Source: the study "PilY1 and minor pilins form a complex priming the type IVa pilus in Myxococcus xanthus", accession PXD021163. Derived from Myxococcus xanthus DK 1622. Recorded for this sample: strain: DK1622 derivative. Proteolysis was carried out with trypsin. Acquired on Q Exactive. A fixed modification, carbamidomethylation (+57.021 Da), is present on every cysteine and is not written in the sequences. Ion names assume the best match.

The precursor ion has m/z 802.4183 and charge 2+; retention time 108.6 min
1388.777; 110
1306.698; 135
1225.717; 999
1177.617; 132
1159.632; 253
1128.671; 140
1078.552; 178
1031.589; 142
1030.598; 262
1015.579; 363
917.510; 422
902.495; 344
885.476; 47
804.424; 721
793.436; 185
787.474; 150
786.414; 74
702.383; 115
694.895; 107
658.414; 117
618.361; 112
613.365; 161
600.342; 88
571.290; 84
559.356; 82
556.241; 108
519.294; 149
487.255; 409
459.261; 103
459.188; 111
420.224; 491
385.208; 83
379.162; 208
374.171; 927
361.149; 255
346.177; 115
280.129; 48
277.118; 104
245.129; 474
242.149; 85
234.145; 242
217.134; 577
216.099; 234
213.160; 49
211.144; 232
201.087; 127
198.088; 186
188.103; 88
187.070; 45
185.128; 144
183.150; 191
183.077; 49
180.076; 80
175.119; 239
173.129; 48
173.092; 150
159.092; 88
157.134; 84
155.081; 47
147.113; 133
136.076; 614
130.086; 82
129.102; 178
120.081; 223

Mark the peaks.
| m/z | ion |
|---|---|
| 374.171 | int PFE |
| 804.424 | y7 |
| 420.224 | y3 |
| 917.510 | y8 |
| 487.255 | int PFEL |
| 1030.598 | y9 |
| 1159.632 | y10 |
| 234.145 | y2 |
| 120.081 | imm F |
| 129.102 | y1-H2O |
| 173.092 | a2 |
| 519.294 | y4 |
| 1306.698 | y11 |
| 147.113 | y1 |
| 201.087 | b2 |
| 702.383 | y12^2 |
| 618.361 | y5 |
| 556.241 | b5-H2O |
| 459.261 | y8^2 |
| 600.342 | int PFELL |
| 159.092 | imm W |
| 385.208 | int GEVV |
| 130.086 | y1-NH3 |
| 786.414 | y7-H2O |
| 183.077 | b2-H2O |
| 280.129 | b3-H2O |

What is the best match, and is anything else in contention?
{"EAPFELLGEVVWSK": "90%"}
Looks chimeric with: QSYPLLDEVATVLR [z=2] - y1 175.119, b2 216.099, b3 379.162, y5 559.356, y8 902.495, y9 1015.579, y11 1225.717, y12 1388.777